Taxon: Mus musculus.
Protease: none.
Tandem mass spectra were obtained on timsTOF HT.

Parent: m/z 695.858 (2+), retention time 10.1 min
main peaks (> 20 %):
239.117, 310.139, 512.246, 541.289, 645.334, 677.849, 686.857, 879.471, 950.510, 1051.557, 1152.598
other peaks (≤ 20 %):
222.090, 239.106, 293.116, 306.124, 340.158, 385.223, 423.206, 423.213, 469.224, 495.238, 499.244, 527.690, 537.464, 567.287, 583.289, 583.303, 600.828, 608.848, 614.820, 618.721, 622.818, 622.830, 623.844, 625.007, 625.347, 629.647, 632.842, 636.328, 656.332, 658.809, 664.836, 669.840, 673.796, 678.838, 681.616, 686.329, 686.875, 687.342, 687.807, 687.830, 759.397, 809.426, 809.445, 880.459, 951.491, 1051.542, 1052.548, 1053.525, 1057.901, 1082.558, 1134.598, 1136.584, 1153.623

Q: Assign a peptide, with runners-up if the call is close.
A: THTTAASARALYQ, probability 99%

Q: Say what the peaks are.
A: precursor-H2O^2 686.857 | y(11) 1152.598 | b(2) 239.117 | y(10) 1051.557 | y(8) 879.471 | y(9) 950.510 | b(5) 512.246 | b(11)^2 541.289 | y(2) 310.139 | y(12)^2 645.334 | b(3) 340.158 | y(12)-H2O^2 636.328 | b(4)-H2O 423.206 | b(6) 583.289 | y(2)-NH3 293.116 | precursor-NH3^2 687.342 | y(11)-H2O 1134.598 | b(12)^2 622.818

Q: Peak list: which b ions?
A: b2, b3, b5, b6, b11 and b12.

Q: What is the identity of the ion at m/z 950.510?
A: That's y(9) at m/z 950.510, in other words the last 9 residues (AASARALYQ), charge 1+.